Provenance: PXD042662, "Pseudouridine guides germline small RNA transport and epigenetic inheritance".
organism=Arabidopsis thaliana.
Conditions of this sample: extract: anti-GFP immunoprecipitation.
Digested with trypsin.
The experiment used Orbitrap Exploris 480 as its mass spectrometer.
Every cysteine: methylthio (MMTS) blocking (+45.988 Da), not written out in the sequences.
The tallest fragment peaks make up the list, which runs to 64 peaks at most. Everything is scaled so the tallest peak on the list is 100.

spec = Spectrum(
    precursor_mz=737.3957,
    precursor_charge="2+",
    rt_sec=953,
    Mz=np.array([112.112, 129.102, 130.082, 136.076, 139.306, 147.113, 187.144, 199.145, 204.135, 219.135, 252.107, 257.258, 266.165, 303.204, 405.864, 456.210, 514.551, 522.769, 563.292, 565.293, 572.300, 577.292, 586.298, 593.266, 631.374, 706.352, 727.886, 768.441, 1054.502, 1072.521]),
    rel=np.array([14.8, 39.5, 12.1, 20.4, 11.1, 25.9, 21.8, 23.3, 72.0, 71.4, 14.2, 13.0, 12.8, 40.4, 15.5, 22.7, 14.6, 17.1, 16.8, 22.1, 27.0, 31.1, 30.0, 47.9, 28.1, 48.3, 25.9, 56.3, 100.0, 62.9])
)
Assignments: 147.113 (y(1)), 204.135 (y(2)), 303.204 (y(3)), 631.374 (y(7)), 768.441 (y(8)), 456.210 (b(5)), 593.266 (b(6)), 706.352 (b(7)), 1072.521 (b(11)), 586.298 (b(12)^2), 129.102 (y(1)-H2O), 1054.502 (b(11)-H2O), 577.292 (b(12)-H2O^2), 112.112 (a(1)), 199.145 (a(2))
Top candidate: (+26)-LSGGDHIHAGTVVGK
Conf.: 0.90
Also possible: none found
Share of listed intensity explained: 67%
Taxon: Arabidopsis thaliana
Residues the ladder does not order: L1-D5, A9-T11